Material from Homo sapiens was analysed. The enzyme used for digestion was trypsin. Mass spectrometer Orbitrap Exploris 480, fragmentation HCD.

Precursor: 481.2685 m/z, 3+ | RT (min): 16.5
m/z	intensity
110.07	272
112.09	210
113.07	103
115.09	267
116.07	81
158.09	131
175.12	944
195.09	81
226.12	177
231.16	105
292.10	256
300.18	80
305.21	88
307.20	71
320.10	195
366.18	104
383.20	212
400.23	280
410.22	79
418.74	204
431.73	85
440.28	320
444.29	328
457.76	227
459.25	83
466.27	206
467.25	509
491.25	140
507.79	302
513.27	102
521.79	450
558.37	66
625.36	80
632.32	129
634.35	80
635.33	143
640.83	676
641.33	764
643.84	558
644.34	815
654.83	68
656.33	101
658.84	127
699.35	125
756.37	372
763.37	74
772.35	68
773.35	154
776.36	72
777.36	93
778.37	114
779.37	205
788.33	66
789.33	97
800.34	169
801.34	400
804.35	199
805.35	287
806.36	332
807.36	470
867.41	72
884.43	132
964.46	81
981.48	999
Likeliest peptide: [+304.2071]-RPQGGNQPQR
Est. probability: 0.99
Theoretical neutral mass: 1440.7870 Da | Precursor mass error: -2.3 ppm | Intensity explained: 32% | Backbone bonds with an ion: 7 of 9 | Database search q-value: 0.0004 | Neutral mass: 1440.784 Da | Order taken from the database: G5-N6, P8-Q9
Labelled peaks: y(1) (175.12), y(3) (400.23), y(6) (699.35), y(7) (756.37), y(8) (884.43), y(9) (981.48), y(9)²⁺ (491.25), b(1)²⁺ (231.16), b(2) (558.37), b(6)²⁺ (457.76), b(7)²⁺ (521.79), b(9)²⁺ (634.35), y(1)-NH3 (158.09), y(3)-NH3 (383.20), y(8)-NH3 (867.41), y(9)-NH3 (964.46), b(7)-NH3²⁺ (513.27), imm R-NH3 (112.09), cleaved tag (305.21)